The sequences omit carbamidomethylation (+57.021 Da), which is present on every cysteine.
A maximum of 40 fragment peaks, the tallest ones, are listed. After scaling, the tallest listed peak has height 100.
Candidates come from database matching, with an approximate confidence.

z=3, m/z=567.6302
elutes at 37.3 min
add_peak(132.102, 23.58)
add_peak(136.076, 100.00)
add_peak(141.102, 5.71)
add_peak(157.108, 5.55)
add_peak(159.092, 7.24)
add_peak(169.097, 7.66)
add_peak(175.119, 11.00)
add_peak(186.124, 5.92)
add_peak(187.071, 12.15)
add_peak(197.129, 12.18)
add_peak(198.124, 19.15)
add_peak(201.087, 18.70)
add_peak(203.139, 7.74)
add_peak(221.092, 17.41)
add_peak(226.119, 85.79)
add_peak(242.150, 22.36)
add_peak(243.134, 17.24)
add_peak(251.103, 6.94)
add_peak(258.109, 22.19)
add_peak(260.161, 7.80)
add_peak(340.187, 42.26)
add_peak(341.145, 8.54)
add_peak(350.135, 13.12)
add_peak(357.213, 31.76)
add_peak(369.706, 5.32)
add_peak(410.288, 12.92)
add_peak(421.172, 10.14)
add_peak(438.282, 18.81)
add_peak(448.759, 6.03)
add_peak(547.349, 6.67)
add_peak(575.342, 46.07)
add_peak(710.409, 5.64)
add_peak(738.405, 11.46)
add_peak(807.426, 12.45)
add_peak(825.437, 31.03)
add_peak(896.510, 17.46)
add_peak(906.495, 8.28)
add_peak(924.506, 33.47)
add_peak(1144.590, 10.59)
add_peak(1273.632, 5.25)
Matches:
  RPAIHYSVYGEAPQI - confident, 99%
Protein: SMB domain-containing protein (F6VTD3)
Taxon: Equus caballus
Neutral mass: 1699.869 Da
Order not shown by the fragments: R1-I4, Y9-G10
Identified fragments:
ion	m/z
y1	132.102
Y immonium	136.076
internal PA-CO	141.102
internal PA	169.097
internal GE	187.071
internal PQ-CO	198.124
internal EA	201.087
internal YG	221.092
internal PQ	226.119
y2-H2O	242.150
y2-NH3	243.134
internal YS	251.103
internal GEA	258.109
y2	260.161
y3-NH3	340.187
internal YGE	350.135
y3	357.213
b6++	369.706
a4	410.288
internal YGEA	421.172
b4	438.282
a5	547.349
b5	575.342
a6	710.409
b6	738.405
b7-H2O	807.426
b7	825.437
a8	896.510
b8-H2O	906.495
b8	924.506
b10	1144.590
b11	1273.632

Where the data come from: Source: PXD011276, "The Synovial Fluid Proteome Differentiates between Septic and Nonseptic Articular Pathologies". Source species: Equus caballus. Sample details: material: synovial fluid; health: osteochondrosis; extract: ProteoMiner low-abundance protein enrichment, on-bead tryptic digest. Protein digestion was performed with trypsin. Recorded on Q Exactive.